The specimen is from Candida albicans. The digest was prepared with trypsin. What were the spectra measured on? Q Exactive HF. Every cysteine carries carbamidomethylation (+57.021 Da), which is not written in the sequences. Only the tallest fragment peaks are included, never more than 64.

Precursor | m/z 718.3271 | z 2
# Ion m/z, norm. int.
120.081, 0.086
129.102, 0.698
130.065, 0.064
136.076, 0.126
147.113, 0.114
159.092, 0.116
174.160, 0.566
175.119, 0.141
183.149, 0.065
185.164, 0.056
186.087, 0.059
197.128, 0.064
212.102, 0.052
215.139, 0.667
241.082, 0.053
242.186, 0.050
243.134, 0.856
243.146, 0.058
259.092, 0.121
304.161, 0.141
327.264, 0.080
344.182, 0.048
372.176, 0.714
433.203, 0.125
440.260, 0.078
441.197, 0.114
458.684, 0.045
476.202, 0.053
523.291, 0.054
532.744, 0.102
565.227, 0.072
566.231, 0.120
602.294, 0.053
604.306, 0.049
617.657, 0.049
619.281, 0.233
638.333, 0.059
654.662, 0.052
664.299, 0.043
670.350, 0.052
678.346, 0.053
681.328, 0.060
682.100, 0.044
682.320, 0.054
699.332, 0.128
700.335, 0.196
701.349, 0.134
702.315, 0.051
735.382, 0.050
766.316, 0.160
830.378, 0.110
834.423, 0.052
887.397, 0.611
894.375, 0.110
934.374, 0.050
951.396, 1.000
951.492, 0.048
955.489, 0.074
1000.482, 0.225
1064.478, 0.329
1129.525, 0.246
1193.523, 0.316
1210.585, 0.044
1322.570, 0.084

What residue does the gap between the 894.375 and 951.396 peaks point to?
The difference is 57.021, which corresponds to glycine (G), residue mass 57.021.

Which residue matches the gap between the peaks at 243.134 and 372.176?
Spacing 129.042 -> glutamate (E), residue mass 129.043.

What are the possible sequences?
1) LEEIGQM[Oxidation]WEER	99%

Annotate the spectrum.
159.09: immonium W; 175.12: y1; 186.09: internal GQ; 215.14: a2; 241.08: internal EE-H2O; 243.13: b2; 259.09: internal EE; 304.16: y2; 344.18: a3; 372.18: b3; 433.20: y3; 476.20: y7++; 532.74: y8++; 619.28: y4; 702.32: y5-CH4SO; 766.32: y5; 830.38: y6-CH4SO; 887.40: y7-CH4SO; 894.38: y6; 934.37: y7-NH3; 951.40: y7; 1000.48: y8-CH4SO; 1064.48: y8; 1129.53: y9-CH4SO; 1193.52: y9; 1322.57: y10

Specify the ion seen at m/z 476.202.
The signal at m/z 476.202 is annotated y7++: the last 7 residues (GQMWEER), charge 2+.

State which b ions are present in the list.
b2 and b3.

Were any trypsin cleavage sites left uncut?
Count: 0.

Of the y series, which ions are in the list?
y1, y2, y3, y4, y5, y6, y7, y8, y9 and y10.